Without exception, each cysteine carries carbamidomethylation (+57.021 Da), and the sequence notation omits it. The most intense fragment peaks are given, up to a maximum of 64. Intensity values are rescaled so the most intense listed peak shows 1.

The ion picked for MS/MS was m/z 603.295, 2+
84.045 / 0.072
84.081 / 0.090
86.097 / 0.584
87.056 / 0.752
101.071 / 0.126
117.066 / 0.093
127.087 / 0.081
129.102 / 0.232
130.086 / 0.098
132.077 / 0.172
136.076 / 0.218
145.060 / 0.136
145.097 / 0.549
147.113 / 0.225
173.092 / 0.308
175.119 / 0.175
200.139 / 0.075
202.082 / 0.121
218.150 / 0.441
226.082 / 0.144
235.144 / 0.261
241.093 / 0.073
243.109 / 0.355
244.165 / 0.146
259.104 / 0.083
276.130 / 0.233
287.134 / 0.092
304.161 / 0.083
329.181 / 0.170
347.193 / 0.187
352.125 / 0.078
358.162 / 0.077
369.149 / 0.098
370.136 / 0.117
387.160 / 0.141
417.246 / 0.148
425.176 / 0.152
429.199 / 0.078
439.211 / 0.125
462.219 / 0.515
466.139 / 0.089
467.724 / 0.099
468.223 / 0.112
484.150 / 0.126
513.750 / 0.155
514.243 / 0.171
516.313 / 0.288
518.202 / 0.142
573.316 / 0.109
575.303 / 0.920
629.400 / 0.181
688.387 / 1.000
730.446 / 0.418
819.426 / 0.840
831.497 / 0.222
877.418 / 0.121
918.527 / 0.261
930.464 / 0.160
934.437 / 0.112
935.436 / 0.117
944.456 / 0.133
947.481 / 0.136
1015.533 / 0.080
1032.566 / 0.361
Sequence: GSNQMIIDEAK (prob. 0.99)
Molecular formula: C49H84N14O19S | Calculated mass: 1204.5758 Da | Intensity explained: 57% | Cleavages seen: 9 of 10 | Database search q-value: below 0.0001 | Protein match: T-complex protein 1 subunit epsilon (NEZAVI_LOCUS10642, A0A9P0HFU7) | Position in protein: 390-400 | Protein's organism: Nezara viridula | Order not shown by the fragments: G1-S2
Peak identities:
84.045 / 0.072 immonium E-H2O
84.081 / 0.090 immonium K-NH3
86.097 / 0.584 immonium L/I
87.056 / 0.752 immonium N
101.071 / 0.126 immonium Q
117.066 / 0.093 a2
127.087 / 0.081 none
129.102 / 0.232 y1-H2O
130.086 / 0.098 y1-NH3
132.077 / 0.172 none
136.076 / 0.218 none
145.060 / 0.136 b2
145.097 / 0.549 none
147.113 / 0.225 y1
173.092 / 0.308 none
175.119 / 0.175 none
200.139 / 0.075 y2-H2O
202.082 / 0.121 internal-SN
218.150 / 0.441 y2
226.082 / 0.144 none
235.144 / 0.261 none
241.093 / 0.073 b3-H2O
243.109 / 0.355 internal-NQ
244.165 / 0.146 none
259.104 / 0.083 b3
276.130 / 0.233 none
287.134 / 0.092 none
304.161 / 0.083 none
329.181 / 0.170 y3-H2O
347.193 / 0.187 y3
352.125 / 0.078 none
358.162 / 0.077 internal-IDE
369.149 / 0.098 b4-H2O
370.136 / 0.117 b4-NH3
387.160 / 0.141 b4
417.246 / 0.148 none
425.176 / 0.152 none
429.199 / 0.078 internal-IDEA
439.211 / 0.125 none
462.219 / 0.515 y4
466.139 / 0.089 none
467.724 / 0.099 none
468.223 / 0.112 none
484.150 / 0.126 none
513.750 / 0.155 none
514.243 / 0.171 none
516.313 / 0.288 none
518.202 / 0.142 b5
573.316 / 0.109 none
575.303 / 0.920 y5
629.400 / 0.181 none
688.387 / 1.000 y6
730.446 / 0.418 none
819.426 / 0.840 y7
831.497 / 0.222 none
877.418 / 0.121 none
918.527 / 0.261 none
930.464 / 0.160 y8-NH3
934.437 / 0.112 none
935.436 / 0.117 none
944.456 / 0.133 none
947.481 / 0.136 y8
1015.533 / 0.080 none
1032.566 / 0.361 none

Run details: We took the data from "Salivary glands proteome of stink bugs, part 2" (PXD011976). The sample was obtained from Nezara viridula. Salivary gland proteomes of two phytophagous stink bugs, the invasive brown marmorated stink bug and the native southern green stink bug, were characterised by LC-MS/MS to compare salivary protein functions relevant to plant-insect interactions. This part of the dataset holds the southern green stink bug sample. Sample conditions: material: salivary glands; sex and stage: mature female; extract: soluble protein extract, trypsin digest. Enzyme used for proteolysis: trypsin. Instrument | Q Exactive Plus.